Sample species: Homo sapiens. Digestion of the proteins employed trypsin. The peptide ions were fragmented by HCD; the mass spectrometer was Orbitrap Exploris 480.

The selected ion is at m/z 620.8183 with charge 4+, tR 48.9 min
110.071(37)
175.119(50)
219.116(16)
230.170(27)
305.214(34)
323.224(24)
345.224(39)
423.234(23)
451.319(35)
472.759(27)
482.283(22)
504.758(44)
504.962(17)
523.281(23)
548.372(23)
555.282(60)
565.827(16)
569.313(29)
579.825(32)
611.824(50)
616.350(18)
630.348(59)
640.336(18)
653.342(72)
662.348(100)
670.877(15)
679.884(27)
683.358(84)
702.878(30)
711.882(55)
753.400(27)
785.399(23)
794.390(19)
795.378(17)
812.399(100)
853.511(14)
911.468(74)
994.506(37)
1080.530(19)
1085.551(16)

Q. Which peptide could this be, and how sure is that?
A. [TMTpro]-M[Oxidation]RPSTDTITVM[Oxidation]VENSHGLR (prob. 0.99)

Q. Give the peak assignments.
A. immonium H at 110.071 | y1 at 175.119 | intact tag at 305.214 | y3 at 345.224 | y4 at 482.283 | b6^2+ at 504.758 | b7^2+ at 555.282 | y5 at 569.313 | b8^2+ at 611.824 | b9-18^2+ at 653.342 | b9^2+ at 662.348 | y6 at 683.358 | b10-18^2+ at 702.878 | b10^2+ at 711.882 | b11^2+ at 785.399 | y14^2+ at 794.390 | y7-17 at 795.378 | y7 at 812.399 | y8 at 911.468 | y9-64 at 994.506